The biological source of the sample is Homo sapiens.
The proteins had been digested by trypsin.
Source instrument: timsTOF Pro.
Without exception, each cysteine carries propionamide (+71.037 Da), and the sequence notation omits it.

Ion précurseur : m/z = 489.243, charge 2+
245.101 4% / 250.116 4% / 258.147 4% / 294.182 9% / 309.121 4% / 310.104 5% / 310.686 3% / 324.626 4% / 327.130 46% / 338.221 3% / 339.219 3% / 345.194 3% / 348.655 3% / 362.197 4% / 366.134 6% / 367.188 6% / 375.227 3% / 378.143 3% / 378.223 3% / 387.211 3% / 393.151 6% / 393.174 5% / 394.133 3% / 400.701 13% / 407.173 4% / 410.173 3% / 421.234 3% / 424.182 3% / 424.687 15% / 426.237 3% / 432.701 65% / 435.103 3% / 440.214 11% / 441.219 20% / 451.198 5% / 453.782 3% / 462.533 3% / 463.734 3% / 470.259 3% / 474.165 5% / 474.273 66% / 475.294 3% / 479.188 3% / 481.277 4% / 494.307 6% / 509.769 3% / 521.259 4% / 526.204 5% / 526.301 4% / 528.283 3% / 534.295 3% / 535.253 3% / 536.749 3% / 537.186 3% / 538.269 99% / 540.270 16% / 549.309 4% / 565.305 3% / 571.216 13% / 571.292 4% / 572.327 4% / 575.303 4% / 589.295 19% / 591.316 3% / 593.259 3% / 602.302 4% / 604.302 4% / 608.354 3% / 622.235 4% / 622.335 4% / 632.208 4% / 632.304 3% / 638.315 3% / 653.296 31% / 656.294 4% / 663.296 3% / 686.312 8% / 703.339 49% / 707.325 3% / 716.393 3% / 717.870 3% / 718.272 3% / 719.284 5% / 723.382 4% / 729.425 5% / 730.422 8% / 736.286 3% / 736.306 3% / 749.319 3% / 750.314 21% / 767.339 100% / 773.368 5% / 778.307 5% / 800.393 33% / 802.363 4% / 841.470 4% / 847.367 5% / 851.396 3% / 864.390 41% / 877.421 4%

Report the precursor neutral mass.
976.471 Da = 2 × (m/z − 1.00728).

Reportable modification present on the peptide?
Yes. Modification entry: oxidation on M6.

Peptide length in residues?
8 residues long.

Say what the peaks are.
294.182: y2 +FK | 441.219: y3 +M[+15.9949] | 538.269: y4 +P | 653.296: y5 +D | 767.339: y6 +N | 864.390: y7 +P | 432.701: y7^2+ | 440.214: b4 | 474.273: y4-64 | 589.295: y5-64 | 703.339: y6-64 | 750.314: y6-17 | 800.393: y7-64 | 847.367: y7-17 | 400.701: y7-64^2+ | 327.130: int(PND) | 424.182: int(PNDP) | 474.165: int(NDPM[+15.9949]) | 571.216: int(PNDPM[+15.9949])

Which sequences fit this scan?
LPNDPM[+15.9949]FK 98%

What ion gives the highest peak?
The signal at m/z 767.339 corresponds to y6, namely the last 6 residues (NDPMFK), charge 1+.

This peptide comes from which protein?
Citrate synthase, mitochondrial (CS, O75390), residues 368 to 375.

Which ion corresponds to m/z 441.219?
m/z 441.219 is assigned as y3, that is, the last 3 residues (MFK), charge 1+.

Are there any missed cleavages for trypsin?
Zero.